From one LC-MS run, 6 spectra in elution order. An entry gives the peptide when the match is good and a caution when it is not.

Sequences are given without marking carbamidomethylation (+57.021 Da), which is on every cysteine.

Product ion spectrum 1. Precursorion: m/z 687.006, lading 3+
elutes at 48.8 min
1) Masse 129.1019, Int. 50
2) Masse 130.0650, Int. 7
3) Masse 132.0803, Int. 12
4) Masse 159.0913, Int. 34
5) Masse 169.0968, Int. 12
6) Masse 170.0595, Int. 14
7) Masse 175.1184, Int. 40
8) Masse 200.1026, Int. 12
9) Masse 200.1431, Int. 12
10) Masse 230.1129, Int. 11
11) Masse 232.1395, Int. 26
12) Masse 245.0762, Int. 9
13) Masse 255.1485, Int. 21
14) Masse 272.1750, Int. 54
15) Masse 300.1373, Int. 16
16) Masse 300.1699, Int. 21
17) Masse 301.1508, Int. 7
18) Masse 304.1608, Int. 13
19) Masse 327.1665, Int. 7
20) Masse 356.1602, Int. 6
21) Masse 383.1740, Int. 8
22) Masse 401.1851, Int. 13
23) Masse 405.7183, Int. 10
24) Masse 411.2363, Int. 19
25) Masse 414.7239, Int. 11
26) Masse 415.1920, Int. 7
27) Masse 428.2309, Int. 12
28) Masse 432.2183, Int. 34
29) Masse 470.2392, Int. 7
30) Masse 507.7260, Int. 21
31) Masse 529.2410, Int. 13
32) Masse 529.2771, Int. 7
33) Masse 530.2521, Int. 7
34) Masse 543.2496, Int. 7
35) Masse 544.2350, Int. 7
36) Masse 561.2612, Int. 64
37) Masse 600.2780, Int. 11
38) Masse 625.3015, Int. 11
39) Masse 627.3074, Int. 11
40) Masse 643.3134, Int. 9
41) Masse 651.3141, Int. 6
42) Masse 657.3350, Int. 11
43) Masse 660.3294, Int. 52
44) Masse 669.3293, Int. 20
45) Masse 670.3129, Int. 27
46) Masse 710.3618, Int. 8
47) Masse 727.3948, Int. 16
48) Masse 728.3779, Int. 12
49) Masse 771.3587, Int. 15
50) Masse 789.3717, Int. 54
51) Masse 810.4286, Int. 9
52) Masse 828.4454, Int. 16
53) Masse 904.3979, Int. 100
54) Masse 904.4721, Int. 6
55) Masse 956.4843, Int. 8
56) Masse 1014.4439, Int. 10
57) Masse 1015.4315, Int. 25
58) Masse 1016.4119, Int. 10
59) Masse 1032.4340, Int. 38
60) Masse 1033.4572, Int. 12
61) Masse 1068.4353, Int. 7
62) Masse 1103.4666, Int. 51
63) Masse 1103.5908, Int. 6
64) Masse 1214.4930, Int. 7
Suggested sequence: WLKPAMTQAQDEVEQER
Posterior probability: 0.99
Elemental formula: C88H139N25O30S
Marked peaks:
159.0913: Imm-W
169.0968: internal PA
175.1184: y1
200.1026: internal QA
230.1129: internal TQ
245.0762: internal DE
272.1750: a2
300.1373: internal PAM
300.1699: b2
301.1508: internal TQA
304.1608: y2
401.1851: internal PAMT
405.7183: b7-H2O^2
411.2363: b3-NH3
414.7239: b7^2
415.1920: y3-NH3
428.2309: internal KPAM
432.2183: y3
470.2392: b8-NH3^2
507.7260: y8-H2O^2
529.2410: internal PAMTQ
543.2496: y4-H2O
544.2350: y4-NH3
561.2612: y4
600.2780: internal PAMTQA
627.3074: b11-NH3^2
660.3294: y5
710.3618: b6-NH3
727.3948: b6
771.3587: y6-H2O
789.3717: y6
810.4286: b7-H2O
828.4454: b7
904.3979: y7
1014.4439: y8-H2O
1015.4315: y8-NH3

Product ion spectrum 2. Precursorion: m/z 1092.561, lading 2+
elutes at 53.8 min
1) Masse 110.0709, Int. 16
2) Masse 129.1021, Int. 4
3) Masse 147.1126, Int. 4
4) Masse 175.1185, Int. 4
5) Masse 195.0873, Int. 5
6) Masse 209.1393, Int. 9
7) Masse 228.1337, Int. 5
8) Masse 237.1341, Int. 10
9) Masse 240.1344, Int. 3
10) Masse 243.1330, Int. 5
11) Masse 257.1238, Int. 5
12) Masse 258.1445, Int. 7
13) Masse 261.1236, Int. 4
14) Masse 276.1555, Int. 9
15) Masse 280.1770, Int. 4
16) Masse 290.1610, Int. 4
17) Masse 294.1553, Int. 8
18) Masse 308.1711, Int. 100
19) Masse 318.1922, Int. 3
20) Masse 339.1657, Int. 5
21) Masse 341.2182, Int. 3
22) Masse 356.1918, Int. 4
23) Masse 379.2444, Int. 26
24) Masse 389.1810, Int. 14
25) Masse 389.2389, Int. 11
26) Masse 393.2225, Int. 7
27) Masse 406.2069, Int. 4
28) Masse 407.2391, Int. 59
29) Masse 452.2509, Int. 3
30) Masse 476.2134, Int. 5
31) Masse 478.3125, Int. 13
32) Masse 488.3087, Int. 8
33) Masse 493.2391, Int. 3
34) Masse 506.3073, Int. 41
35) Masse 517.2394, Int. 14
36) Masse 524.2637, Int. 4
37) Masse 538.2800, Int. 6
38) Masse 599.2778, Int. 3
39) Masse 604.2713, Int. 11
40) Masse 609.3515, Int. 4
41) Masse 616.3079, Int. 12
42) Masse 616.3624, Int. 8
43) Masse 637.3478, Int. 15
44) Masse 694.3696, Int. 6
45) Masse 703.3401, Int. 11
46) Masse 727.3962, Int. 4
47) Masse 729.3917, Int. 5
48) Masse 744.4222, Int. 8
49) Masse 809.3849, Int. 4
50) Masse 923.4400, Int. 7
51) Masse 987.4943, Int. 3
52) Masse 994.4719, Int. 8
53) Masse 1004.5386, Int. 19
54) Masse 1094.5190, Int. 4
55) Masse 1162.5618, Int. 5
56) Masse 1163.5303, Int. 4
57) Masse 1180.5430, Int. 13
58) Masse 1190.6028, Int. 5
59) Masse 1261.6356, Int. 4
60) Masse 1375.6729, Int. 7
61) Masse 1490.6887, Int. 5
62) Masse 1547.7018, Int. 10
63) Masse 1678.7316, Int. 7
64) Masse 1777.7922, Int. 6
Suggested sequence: LGHVVMGN(+0.98)NAVSPYQQVIEK
Posterior probability: 0.80
Not ruled out: LGHVVMGNN(+0.98)AVSPYQQVIEK, 0.15
Too few site-determining ions to place the modification firmly.
Marked peaks, taking the likeliest candidate:
110.0709: Imm-H
129.1021: y1-H2O
147.1126: y1
195.0873: internal GH
209.1393: internal HV-CO
228.1337: internal QV
237.1341: internal HV
243.1330: internal IE
257.1238: internal QQ
258.1445: y2-H2O
261.1236: internal PY
276.1555: y2
280.1770: a3
290.1610: b3-H2O
294.1553: internal GHV
308.1711: b3
341.2182: internal QVI
356.1918: internal QQV
379.2444: a4
389.1810: internal PYQ
389.2389: y3
393.2225: internal GHVV
407.2391: b4
476.2134: internal SPYQ
478.3125: a5
488.3087: y4
506.3073: b5
517.2394: internal PYQQ
609.3515: a6
616.3079: internal PYQQV
616.3624: y5
637.3478: b6
694.3696: b7
727.3962: y6-NH3
729.3917: internal PYQQVI
744.4222: y6
923.4400: b9
994.4719: b10
1004.5386: y8
1162.5618: b12-H2O

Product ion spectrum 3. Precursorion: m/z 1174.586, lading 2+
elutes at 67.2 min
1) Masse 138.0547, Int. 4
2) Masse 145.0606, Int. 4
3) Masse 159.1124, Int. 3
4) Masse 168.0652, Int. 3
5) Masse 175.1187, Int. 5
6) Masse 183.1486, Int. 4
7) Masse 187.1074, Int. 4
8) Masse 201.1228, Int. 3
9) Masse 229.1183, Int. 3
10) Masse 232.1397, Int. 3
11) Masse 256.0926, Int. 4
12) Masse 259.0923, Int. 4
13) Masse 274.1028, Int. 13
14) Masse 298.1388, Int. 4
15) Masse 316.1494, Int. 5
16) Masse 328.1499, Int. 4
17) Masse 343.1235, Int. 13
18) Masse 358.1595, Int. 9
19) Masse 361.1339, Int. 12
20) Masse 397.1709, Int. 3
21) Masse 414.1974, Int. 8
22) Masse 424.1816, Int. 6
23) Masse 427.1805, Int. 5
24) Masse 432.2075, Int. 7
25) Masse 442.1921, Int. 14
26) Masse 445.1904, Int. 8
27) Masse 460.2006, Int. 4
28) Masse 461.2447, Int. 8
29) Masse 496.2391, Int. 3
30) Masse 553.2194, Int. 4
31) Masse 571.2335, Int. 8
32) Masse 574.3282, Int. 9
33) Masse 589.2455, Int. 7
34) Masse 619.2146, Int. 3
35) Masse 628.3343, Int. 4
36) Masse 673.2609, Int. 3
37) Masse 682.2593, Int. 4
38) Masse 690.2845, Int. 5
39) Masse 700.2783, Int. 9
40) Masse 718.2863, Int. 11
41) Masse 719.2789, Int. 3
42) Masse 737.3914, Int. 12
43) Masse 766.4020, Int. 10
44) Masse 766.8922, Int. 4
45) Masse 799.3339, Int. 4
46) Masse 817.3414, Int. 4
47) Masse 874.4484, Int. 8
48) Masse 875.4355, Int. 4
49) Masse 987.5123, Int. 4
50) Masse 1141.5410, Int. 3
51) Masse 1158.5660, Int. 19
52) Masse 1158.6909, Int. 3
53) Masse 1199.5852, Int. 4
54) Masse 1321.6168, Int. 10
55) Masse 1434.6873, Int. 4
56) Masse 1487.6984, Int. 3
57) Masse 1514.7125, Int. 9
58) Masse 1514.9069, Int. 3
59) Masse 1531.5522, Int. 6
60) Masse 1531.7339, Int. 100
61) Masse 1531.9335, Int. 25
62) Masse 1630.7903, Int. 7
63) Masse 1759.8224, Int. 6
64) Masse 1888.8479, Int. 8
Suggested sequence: SGESVEEVPLYGNLHYLQTGR
Posterior probability: 0.99
Elemental formula: C103H158N28O35
Marked peaks:
145.0606: b2
175.1187: y1
232.1397: y2
256.0926: b3-H2O
274.1028: b3
298.1388: internal ESV-H2O
316.1494: internal ESV
343.1235: b4-H2O
358.1595: internal VEE
361.1339: b4
432.2075: a5
442.1921: b5-H2O
445.1904: internal ESVE
460.2006: b5
461.2447: y4
571.2335: b6-H2O
574.3282: y5
589.2455: b6
700.2783: b7-H2O
718.2863: b7
737.3914: y6
766.4020: y13^2
874.4484: y7

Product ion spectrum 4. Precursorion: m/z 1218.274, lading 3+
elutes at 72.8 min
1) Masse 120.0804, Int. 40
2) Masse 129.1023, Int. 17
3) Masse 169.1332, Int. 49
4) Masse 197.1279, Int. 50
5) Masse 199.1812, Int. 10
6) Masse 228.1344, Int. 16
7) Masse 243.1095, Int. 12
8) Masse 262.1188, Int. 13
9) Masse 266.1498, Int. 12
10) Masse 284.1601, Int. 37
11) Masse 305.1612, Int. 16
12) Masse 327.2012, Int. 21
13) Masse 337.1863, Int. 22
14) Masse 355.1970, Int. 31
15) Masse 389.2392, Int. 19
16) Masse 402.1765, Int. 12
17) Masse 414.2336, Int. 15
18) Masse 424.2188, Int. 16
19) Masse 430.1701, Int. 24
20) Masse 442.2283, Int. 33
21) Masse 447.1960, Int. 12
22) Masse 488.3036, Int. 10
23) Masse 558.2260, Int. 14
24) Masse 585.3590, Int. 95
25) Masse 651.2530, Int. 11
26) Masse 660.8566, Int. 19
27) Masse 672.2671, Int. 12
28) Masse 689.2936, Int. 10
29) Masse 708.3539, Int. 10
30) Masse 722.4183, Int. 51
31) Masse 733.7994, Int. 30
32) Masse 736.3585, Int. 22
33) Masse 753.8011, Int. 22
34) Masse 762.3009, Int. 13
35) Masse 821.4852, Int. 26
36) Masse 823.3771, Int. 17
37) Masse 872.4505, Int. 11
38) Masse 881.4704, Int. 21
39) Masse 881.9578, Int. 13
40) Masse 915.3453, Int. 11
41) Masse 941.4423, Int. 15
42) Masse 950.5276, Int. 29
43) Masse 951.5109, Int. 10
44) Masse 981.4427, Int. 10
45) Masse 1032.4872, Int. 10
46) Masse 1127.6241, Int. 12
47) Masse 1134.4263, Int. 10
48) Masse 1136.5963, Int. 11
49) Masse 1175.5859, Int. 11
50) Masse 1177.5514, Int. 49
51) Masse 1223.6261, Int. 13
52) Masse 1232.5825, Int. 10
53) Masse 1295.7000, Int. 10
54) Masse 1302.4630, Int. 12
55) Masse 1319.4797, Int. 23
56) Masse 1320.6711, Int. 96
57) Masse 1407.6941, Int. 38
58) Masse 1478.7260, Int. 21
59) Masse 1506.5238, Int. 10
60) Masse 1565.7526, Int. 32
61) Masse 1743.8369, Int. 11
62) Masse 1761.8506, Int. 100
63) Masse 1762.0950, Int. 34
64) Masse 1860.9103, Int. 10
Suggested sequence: GAGFNQNN(+0.98)GAGSENFGLGVVPVSASPSSVEVHPVLEK
Posterior probability: 0.65
Not ruled out: GAGFNQNNGAGSENFGLGVVPVSASPSSVEVHPVLEK via the M+1 peak, 0.15; GAGFNQNNGAGSEN(+0.98)FGLGVVPVSASPSSVEVHPVLEK, 0.10
Marked peaks, taking the likeliest candidate:
120.0804: Imm-F
129.1023: y1-H2O
228.1344: internal GLG
266.1498: internal PVS-H2O
284.1601: internal PVS
327.2012: internal GLGV
355.1970: internal PVSA
389.2392: y3
430.1701: b5-NH3
442.2283: internal PVSAS
447.1960: b5
488.3036: y4
558.2260: b6-NH3
585.3590: y5
660.8566: y12^2
672.2671: b7-NH3
689.2936: b7
722.4183: y6
821.4852: y7
881.4704: y17^2
915.3453: b10-NH3
950.5276: y8

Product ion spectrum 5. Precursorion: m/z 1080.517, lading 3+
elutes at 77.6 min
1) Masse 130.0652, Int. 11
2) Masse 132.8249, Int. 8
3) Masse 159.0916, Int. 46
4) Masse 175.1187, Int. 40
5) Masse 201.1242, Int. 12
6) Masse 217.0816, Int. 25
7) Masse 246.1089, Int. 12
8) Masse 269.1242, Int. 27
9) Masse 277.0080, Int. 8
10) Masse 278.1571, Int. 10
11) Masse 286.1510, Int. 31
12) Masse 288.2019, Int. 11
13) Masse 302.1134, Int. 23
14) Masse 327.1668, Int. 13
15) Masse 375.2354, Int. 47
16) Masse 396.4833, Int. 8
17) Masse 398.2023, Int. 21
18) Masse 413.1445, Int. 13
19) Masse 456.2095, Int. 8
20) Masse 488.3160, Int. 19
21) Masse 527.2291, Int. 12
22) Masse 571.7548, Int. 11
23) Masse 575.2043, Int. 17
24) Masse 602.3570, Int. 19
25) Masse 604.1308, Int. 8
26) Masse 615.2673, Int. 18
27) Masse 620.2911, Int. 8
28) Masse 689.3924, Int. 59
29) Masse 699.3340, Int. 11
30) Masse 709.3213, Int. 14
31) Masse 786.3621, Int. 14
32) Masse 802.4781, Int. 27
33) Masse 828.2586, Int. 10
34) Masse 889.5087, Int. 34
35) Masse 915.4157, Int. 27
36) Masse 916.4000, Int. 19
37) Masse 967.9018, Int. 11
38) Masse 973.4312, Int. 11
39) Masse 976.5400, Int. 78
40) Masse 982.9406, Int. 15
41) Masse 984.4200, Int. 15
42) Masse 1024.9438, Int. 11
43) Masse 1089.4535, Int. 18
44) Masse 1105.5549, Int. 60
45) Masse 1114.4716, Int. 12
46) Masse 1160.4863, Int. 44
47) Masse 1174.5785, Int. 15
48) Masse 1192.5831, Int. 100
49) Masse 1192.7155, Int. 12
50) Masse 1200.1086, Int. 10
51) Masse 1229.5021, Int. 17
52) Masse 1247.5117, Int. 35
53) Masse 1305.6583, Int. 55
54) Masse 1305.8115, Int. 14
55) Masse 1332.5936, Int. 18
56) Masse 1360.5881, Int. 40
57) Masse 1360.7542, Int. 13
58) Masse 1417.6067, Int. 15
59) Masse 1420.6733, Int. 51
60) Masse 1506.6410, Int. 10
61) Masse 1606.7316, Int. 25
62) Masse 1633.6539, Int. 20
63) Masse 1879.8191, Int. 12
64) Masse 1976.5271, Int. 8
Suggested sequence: ERPGSTASESSASLGSEWDLSESSLSNLSLR
Posterior probability: 0.90
Elemental formula: C133H215N39O55
Marked peaks:
159.0916: Imm-W
175.1187: y1
201.1242: internal SL
217.0816: internal SE
246.1089: internal GST
269.1242: b2-NH3
286.1510: b2
288.2019: y2
302.1134: internal WD
375.2354: y3
488.3160: y4
571.7548: b12-H2O^2
602.3570: y5
615.2673: b13-H2O^2
689.3924: y6
699.3340: b7
709.3213: b15^2
786.3621: b8
802.4781: y7
889.5087: y8
915.4157: b9
976.5400: y9
1420.6733: y28-NH3^2

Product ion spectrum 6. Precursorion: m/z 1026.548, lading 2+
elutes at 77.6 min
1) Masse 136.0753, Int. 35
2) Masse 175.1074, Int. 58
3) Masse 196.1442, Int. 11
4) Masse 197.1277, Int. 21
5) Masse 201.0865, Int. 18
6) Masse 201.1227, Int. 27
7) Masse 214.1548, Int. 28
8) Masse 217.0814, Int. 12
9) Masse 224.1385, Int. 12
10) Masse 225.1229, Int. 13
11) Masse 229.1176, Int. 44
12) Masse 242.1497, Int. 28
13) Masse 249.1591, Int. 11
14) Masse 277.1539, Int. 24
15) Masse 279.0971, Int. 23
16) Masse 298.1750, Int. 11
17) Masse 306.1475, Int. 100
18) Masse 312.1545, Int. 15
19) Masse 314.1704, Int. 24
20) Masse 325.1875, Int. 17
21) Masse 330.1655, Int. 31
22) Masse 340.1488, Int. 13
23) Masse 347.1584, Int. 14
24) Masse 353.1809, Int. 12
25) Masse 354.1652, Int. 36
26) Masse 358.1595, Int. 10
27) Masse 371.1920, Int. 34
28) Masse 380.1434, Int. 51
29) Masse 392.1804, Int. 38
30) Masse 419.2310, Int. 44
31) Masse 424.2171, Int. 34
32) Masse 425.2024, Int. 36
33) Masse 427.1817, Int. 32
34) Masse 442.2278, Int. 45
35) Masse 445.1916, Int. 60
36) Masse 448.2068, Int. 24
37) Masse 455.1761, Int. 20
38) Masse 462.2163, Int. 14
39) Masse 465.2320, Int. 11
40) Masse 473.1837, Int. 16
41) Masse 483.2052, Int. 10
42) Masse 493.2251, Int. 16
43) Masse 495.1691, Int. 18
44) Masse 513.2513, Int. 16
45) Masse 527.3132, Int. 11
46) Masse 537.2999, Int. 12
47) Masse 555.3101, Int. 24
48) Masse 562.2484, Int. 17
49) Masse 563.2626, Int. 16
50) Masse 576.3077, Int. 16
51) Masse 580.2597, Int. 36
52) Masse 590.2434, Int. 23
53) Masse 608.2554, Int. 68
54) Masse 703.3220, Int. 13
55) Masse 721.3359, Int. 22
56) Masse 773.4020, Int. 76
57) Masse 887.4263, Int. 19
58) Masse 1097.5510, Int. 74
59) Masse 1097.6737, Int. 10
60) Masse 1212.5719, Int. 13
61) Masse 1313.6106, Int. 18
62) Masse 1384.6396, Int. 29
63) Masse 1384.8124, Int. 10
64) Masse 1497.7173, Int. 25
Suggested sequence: QLEAIIATDPLNPLTAEDK
Posterior probability: 0.90
Elemental formula: C90H150N22O32
Marked peaks:
214.1548: a2
224.1385: b2-H2O
225.1229: b2-NH3
242.1497: b2
314.1704: internal LEA
325.1875: internal PLN
353.1809: b3-H2O
354.1652: b3-NH3
371.1920: b3
424.2171: b4-H2O
425.2024: b4-NH3
442.2278: b4
445.1916: y4-NH3
462.2163: y4
527.3132: a5
537.2999: b5-H2O
555.3101: b5
563.2626: y5
773.4020: y7

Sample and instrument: Species of origin: Homo sapiens. The sample: clinical group: histologically normal; time: adult; material: CD8+ T cells; extract: basic reversed-phase peptide fractionation; method: basic reversed-phase fractionation, LTQ Orbitrap Elite; fraction: 16. Protein cleavage by trypsin. Fragment ions were generated by HCD.